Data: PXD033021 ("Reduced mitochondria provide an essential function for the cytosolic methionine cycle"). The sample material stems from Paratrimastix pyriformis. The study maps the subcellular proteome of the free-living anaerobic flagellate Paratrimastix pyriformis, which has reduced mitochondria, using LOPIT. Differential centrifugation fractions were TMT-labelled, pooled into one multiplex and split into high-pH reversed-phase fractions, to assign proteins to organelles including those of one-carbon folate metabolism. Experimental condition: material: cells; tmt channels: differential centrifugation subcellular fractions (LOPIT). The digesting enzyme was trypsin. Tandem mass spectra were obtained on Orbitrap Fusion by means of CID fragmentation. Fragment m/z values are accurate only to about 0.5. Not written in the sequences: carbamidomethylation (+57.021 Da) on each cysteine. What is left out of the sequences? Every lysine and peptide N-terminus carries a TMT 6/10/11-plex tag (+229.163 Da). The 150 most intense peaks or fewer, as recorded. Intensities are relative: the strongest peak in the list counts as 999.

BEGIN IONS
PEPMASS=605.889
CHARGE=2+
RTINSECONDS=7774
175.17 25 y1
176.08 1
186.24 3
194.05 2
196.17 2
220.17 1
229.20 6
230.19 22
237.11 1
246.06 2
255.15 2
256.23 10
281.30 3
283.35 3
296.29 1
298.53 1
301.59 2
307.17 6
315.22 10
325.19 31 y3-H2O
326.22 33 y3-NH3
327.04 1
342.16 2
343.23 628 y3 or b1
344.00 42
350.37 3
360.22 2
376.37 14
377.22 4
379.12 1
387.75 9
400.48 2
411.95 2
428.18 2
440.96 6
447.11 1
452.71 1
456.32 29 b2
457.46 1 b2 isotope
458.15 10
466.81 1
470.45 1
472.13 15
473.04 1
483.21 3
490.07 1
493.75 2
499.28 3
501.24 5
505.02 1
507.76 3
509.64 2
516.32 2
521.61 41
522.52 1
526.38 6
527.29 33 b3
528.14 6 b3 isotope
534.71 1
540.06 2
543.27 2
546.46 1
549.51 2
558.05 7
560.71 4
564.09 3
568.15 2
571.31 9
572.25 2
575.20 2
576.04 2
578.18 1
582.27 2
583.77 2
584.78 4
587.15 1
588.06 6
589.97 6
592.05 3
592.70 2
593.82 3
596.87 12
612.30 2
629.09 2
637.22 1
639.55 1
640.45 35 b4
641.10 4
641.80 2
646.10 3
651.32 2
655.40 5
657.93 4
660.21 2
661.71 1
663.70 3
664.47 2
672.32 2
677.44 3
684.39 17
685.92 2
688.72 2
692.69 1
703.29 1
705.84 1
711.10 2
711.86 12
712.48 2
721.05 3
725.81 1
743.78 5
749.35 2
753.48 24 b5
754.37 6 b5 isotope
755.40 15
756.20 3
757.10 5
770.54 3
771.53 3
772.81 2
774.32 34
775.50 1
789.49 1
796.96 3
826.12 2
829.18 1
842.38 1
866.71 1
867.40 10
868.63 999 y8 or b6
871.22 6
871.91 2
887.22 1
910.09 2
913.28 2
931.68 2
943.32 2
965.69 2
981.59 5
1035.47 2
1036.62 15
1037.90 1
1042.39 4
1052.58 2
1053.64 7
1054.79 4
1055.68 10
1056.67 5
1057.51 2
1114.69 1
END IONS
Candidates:
1. LLAILDPAR 0.99
Formula: C53[13C]4H100N13[15N]O14
Intensity explained: 76%
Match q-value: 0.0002
From protein: ATP-dependent RNA helicase RhlE (PAPYR_6451, A0ABQ8UGM7)
Location: 416-424
Measured neutral mass: 1209.763 Da
Order taken from the database: L1-L2, D6-A8